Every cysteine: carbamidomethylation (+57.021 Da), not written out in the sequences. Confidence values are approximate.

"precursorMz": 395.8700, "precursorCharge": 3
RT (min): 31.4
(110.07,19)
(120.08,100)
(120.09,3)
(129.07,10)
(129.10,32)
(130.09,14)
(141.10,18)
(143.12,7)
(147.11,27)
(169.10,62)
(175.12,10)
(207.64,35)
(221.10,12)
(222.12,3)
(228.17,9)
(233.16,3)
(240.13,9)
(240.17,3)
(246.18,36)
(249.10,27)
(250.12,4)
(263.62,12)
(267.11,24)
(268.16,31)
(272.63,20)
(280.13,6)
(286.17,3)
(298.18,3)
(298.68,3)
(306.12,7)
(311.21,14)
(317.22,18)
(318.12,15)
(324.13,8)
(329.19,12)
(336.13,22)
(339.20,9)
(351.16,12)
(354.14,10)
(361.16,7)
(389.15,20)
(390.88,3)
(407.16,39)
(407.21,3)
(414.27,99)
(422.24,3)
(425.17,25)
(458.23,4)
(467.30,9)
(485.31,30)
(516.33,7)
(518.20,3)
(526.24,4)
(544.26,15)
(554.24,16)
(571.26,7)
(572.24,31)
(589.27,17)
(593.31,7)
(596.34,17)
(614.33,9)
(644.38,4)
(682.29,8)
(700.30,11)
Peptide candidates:
1. EHSAFQAPAVK as its M+1 isotope | good, 90%
Mods: none | Formula: C53H81N15O16 | Intensity explained: 73% | Source protein: Translocating chain-associated membrane protein 1 (TRAM1, Q15629) | Precursor neutral mass: 1184.588 Da (M+1 peak) | Order not fixed by the main ion series: E1-H2
Identified fragments: 110.07 = imm. H; 120.08 = imm. F; 129.10 = y1-18; 130.09 = y1-17; 141.10 = internal AP-28; 147.11 = y1; 169.10 = internal AP; 207.64 = y4^2; 228.17 = y2-18; 240.13 = internal APA; 246.18 = y2; 249.10 = b2-18; 267.11 = b2; 268.16 = internal PAV; 317.22 = y3; 336.13 = b3-18; 339.20 = internal APAV; 354.14 = b3; 407.16 = b4-18; 414.27 = y4; 425.17 = b4; 485.31 = y5; 554.24 = b5-18; 572.24 = b5; 596.34 = y6-17; 682.29 = b6-18; 700.30 = b6

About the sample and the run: In terms of species, the sample is from Homo sapiens. For digestion, trypsin was used. Tandem mass spectra were obtained by HCD.